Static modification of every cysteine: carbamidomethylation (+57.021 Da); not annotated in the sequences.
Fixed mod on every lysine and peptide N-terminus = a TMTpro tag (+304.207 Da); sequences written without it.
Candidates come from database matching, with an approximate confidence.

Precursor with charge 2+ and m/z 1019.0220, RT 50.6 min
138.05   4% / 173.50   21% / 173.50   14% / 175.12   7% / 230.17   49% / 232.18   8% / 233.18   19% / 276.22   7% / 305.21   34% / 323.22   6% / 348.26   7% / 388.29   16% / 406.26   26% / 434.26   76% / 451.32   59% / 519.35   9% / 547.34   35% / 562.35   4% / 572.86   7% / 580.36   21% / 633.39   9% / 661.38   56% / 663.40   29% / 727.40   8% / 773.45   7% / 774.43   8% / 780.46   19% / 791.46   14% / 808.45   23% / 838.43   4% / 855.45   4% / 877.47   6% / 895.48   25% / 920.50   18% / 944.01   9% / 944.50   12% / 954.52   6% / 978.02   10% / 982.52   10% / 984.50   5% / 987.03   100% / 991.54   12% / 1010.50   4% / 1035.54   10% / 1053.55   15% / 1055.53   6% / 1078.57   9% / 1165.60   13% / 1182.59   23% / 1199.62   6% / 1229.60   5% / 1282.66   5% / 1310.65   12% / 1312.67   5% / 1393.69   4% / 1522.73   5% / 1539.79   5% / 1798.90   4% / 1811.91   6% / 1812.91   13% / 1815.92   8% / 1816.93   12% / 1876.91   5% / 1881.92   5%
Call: ELNFSSAEQM[Oxidation]EK - 99%
PTMs: oxidation on M10
Molecular formula: C75[13C]14H143N17[15N]4O30S
Calculated mass: 2036.0382 Da
Backbone bonds with an ion: 11 of 11
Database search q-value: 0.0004
Stretches of unproven order: none
Marked peaks: p-CH4SO²⁺ (987.03), b1 (434.26), y1 (451.32), b3 (661.38), b2 (547.34), intact tag (305.21), y3-CH4SO (663.40), a1 (406.26), b5 (895.48), b4 (808.45), b8 (1182.59), y2 (580.36), a4 (780.46), y5-CH4SO (920.50), b7 (1053.55), y4-CH4SO (791.46), y8-CH4SO (1165.60), b9 (1310.65), y6-CH4SO (991.54), b6 (982.52), b7-H2O (1035.54), y7-CH4SO (1078.57), a2 (519.35), a3 (633.39), y3 (727.40), a6 (954.52), b5-H2O (877.47), y6 (1055.53), y8 (1229.60), b11-CH4SO (1522.73), y5 (984.50), y11-CH4SO (1539.79), y9-CH4SO (1312.67), a9 (1282.66), p-NH3²⁺ (1010.50), y4-NH3 (838.43), y4 (855.45), y2-H2O (562.35), b10-CH4SO (1393.69)

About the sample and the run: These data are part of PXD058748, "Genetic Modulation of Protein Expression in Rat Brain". The sample material stems from Rattus norvegicus. Experimental condition: material: whole brain. Proteolytic enzyme: trypsin. For these measurements the instrument was Orbitrap Fusion and fragmentation was done by HCD.